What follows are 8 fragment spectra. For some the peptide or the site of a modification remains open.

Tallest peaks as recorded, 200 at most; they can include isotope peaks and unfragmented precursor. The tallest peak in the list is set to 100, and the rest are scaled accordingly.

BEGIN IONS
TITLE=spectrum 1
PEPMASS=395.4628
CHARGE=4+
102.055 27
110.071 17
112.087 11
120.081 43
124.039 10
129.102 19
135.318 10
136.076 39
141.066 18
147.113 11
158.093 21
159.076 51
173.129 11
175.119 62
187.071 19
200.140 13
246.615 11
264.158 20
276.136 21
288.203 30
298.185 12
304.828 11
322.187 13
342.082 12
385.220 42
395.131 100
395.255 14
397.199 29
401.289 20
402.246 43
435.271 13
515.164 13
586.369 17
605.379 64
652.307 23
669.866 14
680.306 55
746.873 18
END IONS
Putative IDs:
  RRVDELAEALNLR plus an aluminium ion in place of three protons (+23.958 Da), site not determined | 0.90
Peak labels:
m/z 102.055: imm E
m/z 112.087: imm R-NH3
m/z 158.093: y1-NH3
m/z 175.119: y1
m/z 276.136: b4++
m/z 288.203: y2
m/z 385.220: y3-NH3
m/z 397.199: b6++
m/z 402.246: y3
m/z 586.369: y5
m/z 680.306: b5

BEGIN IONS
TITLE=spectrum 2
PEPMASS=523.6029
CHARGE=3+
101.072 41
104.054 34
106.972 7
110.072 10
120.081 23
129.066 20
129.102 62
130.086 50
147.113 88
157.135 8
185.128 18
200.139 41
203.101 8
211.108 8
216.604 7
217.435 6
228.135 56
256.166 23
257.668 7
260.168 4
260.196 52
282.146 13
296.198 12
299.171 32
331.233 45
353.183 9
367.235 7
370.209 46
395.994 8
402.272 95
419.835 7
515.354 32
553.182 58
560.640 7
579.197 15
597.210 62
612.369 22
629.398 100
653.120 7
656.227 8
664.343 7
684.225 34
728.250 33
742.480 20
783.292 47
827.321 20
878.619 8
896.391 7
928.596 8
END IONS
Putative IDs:
  GATEVDMVINIAALK with an aluminium ion in place of three protons (+23.958 Da) (unlocalised) | 0.90
Peak labels:
m/z 101.072: a2
m/z 104.054: imm M
m/z 129.066: b2
m/z 129.102: y1-H2O
m/z 130.086: y1-NH3
m/z 147.113: y1
m/z 157.135: internal IA-CO
m/z 185.128: internal IA
m/z 200.139: internal IN-CO
m/z 228.135: internal IN
m/z 256.166: internal IAA
m/z 260.196: y2
m/z 299.171: internal NIA
m/z 331.233: y3
m/z 370.209: internal NIAA
m/z 402.272: y4
m/z 515.354: y5
m/z 579.197: b6-H2O
m/z 597.210: b6
m/z 612.369: y6-NH3
m/z 629.398: y6
m/z 728.250: b7
m/z 742.480: y7
m/z 827.321: b8

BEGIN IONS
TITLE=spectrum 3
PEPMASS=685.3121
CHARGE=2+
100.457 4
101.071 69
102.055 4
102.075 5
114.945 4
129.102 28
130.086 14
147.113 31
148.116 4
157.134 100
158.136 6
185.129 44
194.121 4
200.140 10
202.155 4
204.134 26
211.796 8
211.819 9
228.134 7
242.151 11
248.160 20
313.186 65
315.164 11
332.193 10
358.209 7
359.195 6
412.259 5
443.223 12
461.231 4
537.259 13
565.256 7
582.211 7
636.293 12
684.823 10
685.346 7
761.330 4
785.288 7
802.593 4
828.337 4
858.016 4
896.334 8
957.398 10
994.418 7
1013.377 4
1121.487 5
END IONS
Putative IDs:
  ALQVEADNEQTK plus an aluminium ion in place of three protons (+23.958 Da), site not determined | 0.90
Peak labels:
m/z 101.071: imm Q
m/z 102.055: imm E
m/z 102.075: imm Q 13C
m/z 129.102: y1-H2O
m/z 130.086: y1-NH3
m/z 147.113: y1
m/z 148.116: y1 13C
m/z 157.134: a2
m/z 158.136: a2 13C
m/z 185.129: b2
m/z 200.140: internal QV-CO
m/z 228.134: internal QV
m/z 242.151: internal LQ
m/z 248.160: y2
m/z 313.186: b3
m/z 358.209: y3-H2O
m/z 359.195: y3-NH3
m/z 412.259: b4
m/z 537.259: a5
m/z 565.256: b5
m/z 636.293: b6

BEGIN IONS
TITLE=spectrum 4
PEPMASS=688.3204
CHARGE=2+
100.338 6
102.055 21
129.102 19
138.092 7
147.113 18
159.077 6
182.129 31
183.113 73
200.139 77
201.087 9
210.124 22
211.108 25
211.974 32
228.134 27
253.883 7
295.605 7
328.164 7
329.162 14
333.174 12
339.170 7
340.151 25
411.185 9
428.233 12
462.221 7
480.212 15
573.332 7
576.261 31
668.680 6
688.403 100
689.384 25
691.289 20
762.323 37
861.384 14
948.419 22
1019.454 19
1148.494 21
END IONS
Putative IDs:
  QVEASVAN[Deamidated]NEADK | 0.90
  QVEASVANN[Deamidated]EADK | 0.05
The site of the modification is ambiguous.
Peak labels (best match):
m/z 102.055: imm E
m/z 129.102: y1-H2O
m/z 147.113: y1
m/z 159.077: internal AS
m/z 200.139: a2
m/z 201.087: internal EA
m/z 210.124: b2-H2O
m/z 211.108: b2-NH3
m/z 228.134: b2
m/z 333.174: y3
m/z 339.170: b3-H2O
m/z 340.151: b3-NH3
m/z 411.185: b4-NH3
m/z 462.221: y4
m/z 576.261: y5
m/z 691.289: y6
m/z 762.323: y7
m/z 861.384: y8
m/z 948.419: y9
m/z 1019.454: y10
m/z 1148.494: y11

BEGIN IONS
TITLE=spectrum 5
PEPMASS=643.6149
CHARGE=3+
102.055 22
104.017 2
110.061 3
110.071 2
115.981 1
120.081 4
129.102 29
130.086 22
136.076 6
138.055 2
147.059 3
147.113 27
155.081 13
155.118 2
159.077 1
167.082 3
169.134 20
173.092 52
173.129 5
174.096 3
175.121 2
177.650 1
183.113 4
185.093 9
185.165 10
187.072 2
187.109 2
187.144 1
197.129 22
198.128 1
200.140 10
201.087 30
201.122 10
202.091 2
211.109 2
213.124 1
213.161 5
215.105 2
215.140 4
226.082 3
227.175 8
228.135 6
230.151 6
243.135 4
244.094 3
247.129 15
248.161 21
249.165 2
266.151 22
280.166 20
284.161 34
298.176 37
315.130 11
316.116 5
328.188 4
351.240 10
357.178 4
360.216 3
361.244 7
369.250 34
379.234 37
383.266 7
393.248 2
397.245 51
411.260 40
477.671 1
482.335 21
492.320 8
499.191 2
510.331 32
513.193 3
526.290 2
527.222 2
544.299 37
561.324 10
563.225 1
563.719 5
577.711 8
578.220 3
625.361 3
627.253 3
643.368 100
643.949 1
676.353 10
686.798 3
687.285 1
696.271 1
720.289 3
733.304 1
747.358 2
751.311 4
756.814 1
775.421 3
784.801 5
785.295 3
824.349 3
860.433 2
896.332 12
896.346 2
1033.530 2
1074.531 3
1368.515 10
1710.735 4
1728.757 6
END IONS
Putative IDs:
  AENLEVSDEEVDAELTK with a calcium ion in place of two protons (+37.947 Da) (unlocalised) | 0.90
Peak labels:
m/z 102.055: imm E
m/z 129.102: y1-H2O
m/z 130.086: y1-NH3
m/z 147.113: y1
m/z 173.092: a2
m/z 174.096: a2 13C
m/z 201.087: b2
m/z 202.091: b2 13C
m/z 230.151: y2-H2O
m/z 248.161: y2
m/z 249.165: y2 13C
m/z 315.130: b3
m/z 316.116: internal DAE
m/z 357.178: internal ENL
m/z 361.244: y3
m/z 544.299: y5-NH3
m/z 561.324: y5
m/z 676.353: y6
m/z 686.798: y12++
m/z 751.311: y13++
m/z 775.421: y7
m/z 896.332: b8
m/z 1368.515: b12
m/z 1710.735: y15-H2O
m/z 1728.757: y15

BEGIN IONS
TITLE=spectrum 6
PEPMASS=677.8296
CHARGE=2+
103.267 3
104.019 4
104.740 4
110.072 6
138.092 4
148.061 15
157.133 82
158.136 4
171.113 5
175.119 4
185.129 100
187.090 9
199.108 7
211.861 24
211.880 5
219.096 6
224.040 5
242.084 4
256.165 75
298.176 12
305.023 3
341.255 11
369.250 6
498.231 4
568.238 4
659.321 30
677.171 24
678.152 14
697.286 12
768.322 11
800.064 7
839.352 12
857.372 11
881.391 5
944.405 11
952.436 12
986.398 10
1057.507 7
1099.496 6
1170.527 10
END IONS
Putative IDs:
  LAAIETE[Methyl]DHAAAE | 0.50
  LAAIETED[Methyl]HAAAE | 0.35
The site of the modification is ambiguous.
Peak labels (best match):
m/z 110.072: imm H
m/z 148.061: y1
m/z 157.133: a2
m/z 158.136: a2 13C
m/z 185.129: b2
m/z 219.096: y2
m/z 256.165: b3
m/z 341.255: a4
m/z 369.250: b4
m/z 498.231: y5
m/z 839.352: y8-H2O
m/z 857.372: y8
m/z 986.398: y9
m/z 1099.496: y10
m/z 1170.527: y11

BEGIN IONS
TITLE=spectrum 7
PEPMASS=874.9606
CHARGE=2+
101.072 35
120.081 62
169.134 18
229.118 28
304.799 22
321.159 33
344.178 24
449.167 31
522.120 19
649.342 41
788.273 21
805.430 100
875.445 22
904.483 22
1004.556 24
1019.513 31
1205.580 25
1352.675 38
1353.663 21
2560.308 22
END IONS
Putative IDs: unknown

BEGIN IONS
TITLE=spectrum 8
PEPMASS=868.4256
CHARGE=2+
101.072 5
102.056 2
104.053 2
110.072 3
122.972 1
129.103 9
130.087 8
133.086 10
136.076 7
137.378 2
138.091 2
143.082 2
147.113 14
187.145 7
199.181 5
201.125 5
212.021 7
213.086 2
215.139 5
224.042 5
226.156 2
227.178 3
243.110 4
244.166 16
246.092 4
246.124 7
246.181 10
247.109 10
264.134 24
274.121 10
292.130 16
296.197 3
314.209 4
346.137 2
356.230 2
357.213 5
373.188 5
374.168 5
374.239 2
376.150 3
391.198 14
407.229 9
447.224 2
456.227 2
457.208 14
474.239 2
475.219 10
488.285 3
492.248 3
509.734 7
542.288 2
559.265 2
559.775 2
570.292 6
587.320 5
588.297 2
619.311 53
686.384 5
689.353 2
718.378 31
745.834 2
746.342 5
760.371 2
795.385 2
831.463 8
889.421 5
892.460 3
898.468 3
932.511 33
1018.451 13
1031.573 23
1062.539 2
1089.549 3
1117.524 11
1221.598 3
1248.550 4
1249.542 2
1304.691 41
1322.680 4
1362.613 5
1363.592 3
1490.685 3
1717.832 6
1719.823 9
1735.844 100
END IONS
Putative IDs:
  RQE[Methyl]NFAEEVMNQVK | 0.45
  R[Methyl]QENFAEEVMNQVK | 0.40
The site of the modification is ambiguous.
Peak labels (best match):
m/z 101.072: imm Q
m/z 102.056: imm E
m/z 104.053: imm M
m/z 129.103: y1-H2O
m/z 130.087: y1-NH3
m/z 147.113: y1
m/z 246.181: y2
m/z 356.230: y3-H2O
m/z 357.213: y3-NH3
m/z 374.239: y3
m/z 488.285: y4
m/z 509.734: b8++
m/z 559.265: b9++
m/z 619.311: y5
m/z 718.378: y6
m/z 745.834: b12++
m/z 760.371: b6
m/z 795.385: b13++
m/z 889.421: b7
m/z 1018.451: b8
m/z 1117.524: b9
m/z 1248.550: b10
m/z 1362.613: b11
m/z 1490.685: b12
m/z 1735.844: parent

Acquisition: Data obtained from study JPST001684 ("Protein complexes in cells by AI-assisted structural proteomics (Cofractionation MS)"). Sample: Bacillus subtilis subsp. subtilis str. 168. The digesting enzyme was trypsin. Analysis was carried out on Q Exactive.